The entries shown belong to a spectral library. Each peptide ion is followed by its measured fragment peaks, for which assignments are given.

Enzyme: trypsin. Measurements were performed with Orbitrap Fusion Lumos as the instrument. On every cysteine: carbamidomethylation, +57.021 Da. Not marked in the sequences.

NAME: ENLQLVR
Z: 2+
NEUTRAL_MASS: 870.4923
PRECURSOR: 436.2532
101.071/76 [immonium Q] 102.055/248 [a1] 110.071/49
129.066/74 129.102/187 130.050/32
130.087/30 131.118/37 136.075/46
147.113/63 158.092/62 [y1-NH3] 175.119/657 [y1]
178.212/41 181.060/109 183.113/65
185.165/70 [int. LV-CO] 196.145/88 197.128/151
198.087/38 199.071/118 200.139/41
209.055/103 213.160/41 [int. LV] 214.155/93 [int. LQ-CO]
216.098/52 [a2] 224.139/98 225.124/46
226.082/306 [b2-H2O] 226.120/46 227.064/43 [b2-NH3]
237.086/44 240.097/81 242.151/137 [int. LQ]
244.093/181 [b2] 244.129/40 249.161/47
257.161/86 [y2-NH3] 261.154/106 274.187/464 [y2]
276.133/41 294.144/439 308.160/35
311.171/106 337.222/34 339.166/300 [b3-H2O]
355.235/34 [int. LQL] 356.193/52 [int. NLQ] 370.248/46 [y3-NH3]
387.271/999 [y3] 397.256/31 417.248/135
493.311/35 497.319/83 [y4-H2O] 498.302/516 [y4-NH3]
515.328/896 [y4] 525.316/38 628.413/611 [y5]
638.398/60 714.415/71 725.427/37 [y6-NH3]
742.456/98 [y6] 753.418/89 754.432/30
852.523/57
//
Confidence in the match: near certain, 99%

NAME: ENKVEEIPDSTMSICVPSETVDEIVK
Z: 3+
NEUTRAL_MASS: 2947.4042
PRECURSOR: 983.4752
104.052/33 [immonium M] 129.102/47 [y1-H2O] 133.042/50 [immonium C(cam)]
147.112/29 [y1] 185.091/43 [int. PS] 213.087/80 [int. PD]
232.112/64 246.181/32 [y2] 270.144/33
282.108/42 [int. PDS-H2O] 296.124/50 [int. PSE-H2O] 300.118/69 [int. PDS]
302.117/30 314.135/44 [int. PSE] 337.151/31
358.161/41 [int. VEE] 365.144/68 383.156/70
397.172/48 401.169/40 [int. PDST] 415.180/56 [int. PSET]
435.150/32 [int. DSTM] 445.192/29 [int. ETVD] 453.246/42 [b4-H2O]
456.214/58 471.250/53 [b4] 486.256/34 [int. KVEE]
488.308/74 [y4] 496.247/53 514.256/38
532.211/29 565.263/30 599.338/46
600.301/51 [b5] 601.225/55 603.340/57 [y5]
611.268/30 619.237/31 [int. PDSTMS] 629.274/75 [int. PSETVD]
643.259/34 702.405/37 [y6] 711.331/31 [b6-H2O]
712.322/30 [b6-NH3] 714.318/39 724.346/32
729.337/103 [b6] 740.308/51 758.317/147
796.425/33 797.406/30 803.459/51 [y7]
814.435/28 824.413/150 [b7-H2O] 842.422/251 [b7]
853.397/30 871.401/135 932.491/48 [y8]
970.475/49 1019.525/95 [y9] 1098.571/32 [y10-H2O]
1116.576/999 [y10] 1215.639/103 [y11] 1375.671/128 [y12]
1442.624/31 [b13-H2O]
//
Confidence in the match: near certain, 99%